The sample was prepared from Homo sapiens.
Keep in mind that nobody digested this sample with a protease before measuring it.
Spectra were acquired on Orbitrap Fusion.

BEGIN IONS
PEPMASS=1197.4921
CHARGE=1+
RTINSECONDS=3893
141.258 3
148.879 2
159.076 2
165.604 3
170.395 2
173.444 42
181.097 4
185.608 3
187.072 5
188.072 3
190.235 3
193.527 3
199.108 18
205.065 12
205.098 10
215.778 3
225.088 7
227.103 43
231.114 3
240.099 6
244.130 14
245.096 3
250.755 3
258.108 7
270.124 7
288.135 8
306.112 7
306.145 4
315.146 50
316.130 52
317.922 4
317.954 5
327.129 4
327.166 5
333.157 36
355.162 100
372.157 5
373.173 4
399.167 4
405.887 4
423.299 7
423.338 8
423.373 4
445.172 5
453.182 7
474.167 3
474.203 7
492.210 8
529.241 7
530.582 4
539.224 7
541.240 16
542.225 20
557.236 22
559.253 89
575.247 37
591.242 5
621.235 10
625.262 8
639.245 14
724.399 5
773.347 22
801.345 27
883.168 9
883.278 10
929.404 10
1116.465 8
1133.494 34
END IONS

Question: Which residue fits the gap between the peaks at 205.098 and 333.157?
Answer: Gap 128.059: glutamine (Q), residue mass 128.059.

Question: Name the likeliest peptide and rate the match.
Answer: GEFTGM[Oxidation]PEQW (confidence 99%)

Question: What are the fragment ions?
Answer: 355.162 (internal-PEQ), 559.253 (y4), 315.146 (y2-H2O), 575.247 (b6-CH4SO), 333.157 (y2), 1133.494 (parent-CH4SO), 801.345 (b8-CH4SO), 541.240 (y4-H2O), 639.245 (b6), 205.098 (y1), 621.235 (b6-H2O), 929.404 (b9-CH4SO), 492.210 (b5), 474.203 (b5-H2O), 453.182 (internal-FTGM[Oxidation]), 306.112 (internal-TGM[Oxidation]), 187.072 (b2), 306.145 (a3), 159.076 (a2)

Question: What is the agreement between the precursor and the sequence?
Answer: Taking 1197.4881 as the calculated m/z, the error equals +3.3 ppm.